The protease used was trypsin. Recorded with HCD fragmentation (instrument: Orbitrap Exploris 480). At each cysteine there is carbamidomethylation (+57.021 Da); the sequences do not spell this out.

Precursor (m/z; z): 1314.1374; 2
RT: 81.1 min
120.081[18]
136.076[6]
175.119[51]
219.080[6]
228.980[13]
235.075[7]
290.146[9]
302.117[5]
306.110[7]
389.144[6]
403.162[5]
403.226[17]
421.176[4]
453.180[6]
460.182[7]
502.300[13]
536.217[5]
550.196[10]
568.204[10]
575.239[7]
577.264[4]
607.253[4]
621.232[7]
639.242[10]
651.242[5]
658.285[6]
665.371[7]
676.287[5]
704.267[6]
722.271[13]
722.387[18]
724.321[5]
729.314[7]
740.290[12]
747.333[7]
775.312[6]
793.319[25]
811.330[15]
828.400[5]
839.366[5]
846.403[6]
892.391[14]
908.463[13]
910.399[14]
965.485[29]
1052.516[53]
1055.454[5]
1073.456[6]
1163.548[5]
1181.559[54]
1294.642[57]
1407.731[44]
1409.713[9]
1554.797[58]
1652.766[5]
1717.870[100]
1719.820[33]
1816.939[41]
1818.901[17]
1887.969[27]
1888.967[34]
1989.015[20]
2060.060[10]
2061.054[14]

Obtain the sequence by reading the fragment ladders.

The 2+ precursor ion, m/z 1314.1374, has neutral mass 2626.260 Da.

We read the y series from the C-terminus, starting from water plus a proton (19.018):
y1 175.119: +156.101 = R
y2 290.146: +115.027 = D
y3 403.226: +113.080 = L/I
y4 502.300: +99.074 = V
y5 665.371: +163.071 = Y
y6 722.387: +57.016 = G
y7 908.463: +186.076 = W
y8 965.485: +57.022 = G
y9 1052.516: +87.031 = S
y10 1181.559: +129.043 = E
y11 1294.642: +113.083 = L/I
y12 1407.731: +113.089 = L/I
y13 1554.797: +147.066 = F
y14 1717.870: +163.073 = Y
y15 1816.939: +99.069 = V
y16 1887.969: +71.030 = A
y17 1989.015: +101.046 = T
y18 2060.060: +71.045 = A
Gap between the last y ion and the whole peptide (MH+): 567.21 = residues not identified by this step

Reading from the N-terminal end, the b series starts at a proton (1.007):
b? 421.176: +420.169 = residues not identified by this step
b? 568.204: +147.028 = M(+15.99)
b? 639.242: +71.038 = A
b? 740.290: +101.048 = T
b? 811.330: +71.040 = A
b? 910.399: +99.069 = V
b? 1073.456: +163.057 = Y

These singly charged ions give only part of the sequence: (420.169 Da)M[Oxidation]ATAVYFLLESGWGYVLDR. I and L are not distinguished.

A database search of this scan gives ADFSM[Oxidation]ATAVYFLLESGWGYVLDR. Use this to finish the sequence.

ADFS weighs 420.164, for the gap of 420.169.
Peptide mass: 2626.241 Da (calculated).

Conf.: 90%
Peak assignments:
m/z 120.081: Imm-F
m/z 136.076: Imm-Y
m/z 175.119: y1
m/z 219.080: M[Oxidation]A internal
m/z 235.075: SM[Oxidation] internal
m/z 290.146: y2
m/z 306.110: SM[Oxidation]A internal
m/z 403.162: b4-H2O
m/z 403.226: y3
m/z 421.176: b4
m/z 453.180: FSM[Oxidation]A internal
m/z 460.182: ESGW internal
m/z 502.300: y4
m/z 550.196: b5-H2O
m/z 568.204: b5
m/z 621.232: b6-H2O
m/z 639.242: b6
m/z 665.371: y5
m/z 722.387: y6
m/z 740.290: b7
m/z 747.333: b8-CH4SO
m/z 793.319: b8-H2O
m/z 811.330: b8
m/z 846.403: b9-CH4SO
m/z 892.391: b9-H2O
m/z 908.463: y7
m/z 910.399: b9
m/z 965.485: y8
m/z 1052.516: y9
m/z 1055.454: b10-H2O
m/z 1073.456: b10
m/z 1163.548: y10-H2O
m/z 1181.559: y10
m/z 1294.642: y11
m/z 1407.731: y12
m/z 1554.797: y13
m/z 1717.870: y14
m/z 1816.939: y15
m/z 1887.969: y16
m/z 1888.967: y16 iso1
m/z 1989.015: y17
m/z 2060.060: y18
m/z 2061.054: y18 iso1